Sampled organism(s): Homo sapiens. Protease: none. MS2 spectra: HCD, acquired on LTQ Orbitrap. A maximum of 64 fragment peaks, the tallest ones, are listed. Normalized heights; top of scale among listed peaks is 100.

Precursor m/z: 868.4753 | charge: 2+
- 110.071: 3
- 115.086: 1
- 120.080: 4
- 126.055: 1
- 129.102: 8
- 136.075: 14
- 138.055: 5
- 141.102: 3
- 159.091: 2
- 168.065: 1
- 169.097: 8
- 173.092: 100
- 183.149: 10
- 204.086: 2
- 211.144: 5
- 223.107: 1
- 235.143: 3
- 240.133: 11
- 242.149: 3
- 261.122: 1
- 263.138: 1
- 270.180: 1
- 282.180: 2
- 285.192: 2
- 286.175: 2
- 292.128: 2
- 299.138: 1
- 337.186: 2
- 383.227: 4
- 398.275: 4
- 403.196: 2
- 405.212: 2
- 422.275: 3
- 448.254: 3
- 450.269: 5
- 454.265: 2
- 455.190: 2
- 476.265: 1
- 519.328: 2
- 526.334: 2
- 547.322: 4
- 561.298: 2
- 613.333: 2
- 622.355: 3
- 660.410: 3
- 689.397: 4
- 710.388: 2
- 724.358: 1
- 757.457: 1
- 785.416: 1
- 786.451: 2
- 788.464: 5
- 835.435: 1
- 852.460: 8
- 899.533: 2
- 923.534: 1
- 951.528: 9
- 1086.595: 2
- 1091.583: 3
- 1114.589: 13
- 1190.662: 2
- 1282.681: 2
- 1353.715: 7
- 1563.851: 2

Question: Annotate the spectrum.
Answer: 173.092 (y2 +PG); 286.175 (y3 +L); 383.227 (y4 +P); 454.265 (y5 +A); 622.355 (y7 +PA); 785.416 (y8 +Y); 263.138 (b2 +YV); 448.254 (b4 +KG); 547.322 (b5 +V); 660.410 (b6 +I); 788.464 (b7 +Q); 951.528 (b8 +Y); 476.265 (b8(2+)); 1114.589 (b9 +Y); 1282.681 (b11 +PA); 1353.715 (b12 +A); 1563.851 (b14 +PL); 235.143 (a2); 519.328 (a5); 923.534 (a8); 1086.595 (a9); 141.102 (int(PA-28)); 169.097 (int(PA)); 183.149 (int(PL-28)); 211.144 (int(PL)); 240.133 (int(PAA)); 242.149 (int(IQ)); 261.122 (int(YP)); 270.180 (int(GVI)); 282.180 (int(APL)); 285.192 (int(VKG)); 292.128 (int(QY)); 337.186 (int(PAAP)); 398.275 (int(KGVI)); 403.196 (int(YPAA)); 405.212 (int(IQY)); 450.269 (int(PAAPL)); 455.190 (int(QYY)); 136.075 (Y immonium)

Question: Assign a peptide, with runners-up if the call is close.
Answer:
- YVKGVIQYYPAAPLPG, 99%

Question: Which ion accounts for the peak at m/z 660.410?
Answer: m/z 660.410 is b6: the first 6 residues (YVKGVI), charge 1+.

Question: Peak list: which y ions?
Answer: y2, y3, y4, y5, y7 and y8.

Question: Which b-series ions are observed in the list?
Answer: b2, b4, b5, b6, b7, b8, b9, b11, b12 and b14.

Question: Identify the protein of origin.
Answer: Galactokinase (GALK1, P51570), residues 109 to 124.